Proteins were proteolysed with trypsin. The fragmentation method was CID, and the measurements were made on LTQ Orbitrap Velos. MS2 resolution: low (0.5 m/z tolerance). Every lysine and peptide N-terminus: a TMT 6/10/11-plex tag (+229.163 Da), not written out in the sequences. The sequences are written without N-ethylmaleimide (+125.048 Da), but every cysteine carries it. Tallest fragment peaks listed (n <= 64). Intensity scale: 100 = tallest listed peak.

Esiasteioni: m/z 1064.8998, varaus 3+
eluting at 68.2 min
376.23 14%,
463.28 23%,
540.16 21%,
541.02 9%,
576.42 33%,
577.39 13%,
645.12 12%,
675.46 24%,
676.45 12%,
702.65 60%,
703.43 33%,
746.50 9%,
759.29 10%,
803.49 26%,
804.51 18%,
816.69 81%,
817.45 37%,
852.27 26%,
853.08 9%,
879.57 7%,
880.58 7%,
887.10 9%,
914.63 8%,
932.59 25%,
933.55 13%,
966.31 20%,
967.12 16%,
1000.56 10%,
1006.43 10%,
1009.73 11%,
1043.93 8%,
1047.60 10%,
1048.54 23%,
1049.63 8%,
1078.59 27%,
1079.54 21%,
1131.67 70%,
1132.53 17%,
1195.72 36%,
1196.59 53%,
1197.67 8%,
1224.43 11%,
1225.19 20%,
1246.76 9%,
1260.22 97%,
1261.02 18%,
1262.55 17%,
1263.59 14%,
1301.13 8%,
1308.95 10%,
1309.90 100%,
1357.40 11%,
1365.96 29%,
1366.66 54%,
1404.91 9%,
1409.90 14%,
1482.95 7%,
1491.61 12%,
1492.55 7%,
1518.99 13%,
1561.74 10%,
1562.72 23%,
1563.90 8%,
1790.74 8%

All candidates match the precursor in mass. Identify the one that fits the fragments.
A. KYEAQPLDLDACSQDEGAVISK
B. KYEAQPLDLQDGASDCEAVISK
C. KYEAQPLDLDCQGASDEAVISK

A = KYEAQPLDLDACSQDEGAVISK. b and y ions that find a matching peak: 24 for A, 16 for B and 17 for C.

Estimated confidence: 99%
Fragment matches: y1 (376.23) | y2 (463.28) | y3 (576.42) | y4 (675.46) | y5 (746.50) | y6 (803.49) | y7 (932.59) | y8 (1047.60) | y10 (1262.55) | y12 (1561.74) | b3 (879.57) | b5 (1078.59) | b7(2+) (645.12) | b8(2+) (702.65) | b10(2+) (816.69) | b11(2+) (852.27) | b12(2+) (966.31) | b16(2+) (1195.72) | b17(2+) (1224.43) | b19(2+) (1308.95) | b20(2+) (1365.96) | y7-H2O (914.63) | b19-NH3(2+) (1301.13) | b13-H2O(2+) or y16-H2O(2+) (1000.56) | y16(2+) or b13(2+) (1009.73) | y3 iso1 (577.39) | y4 iso1 (676.45) | b5 iso1 (1079.54) | y10 iso1 (1263.59)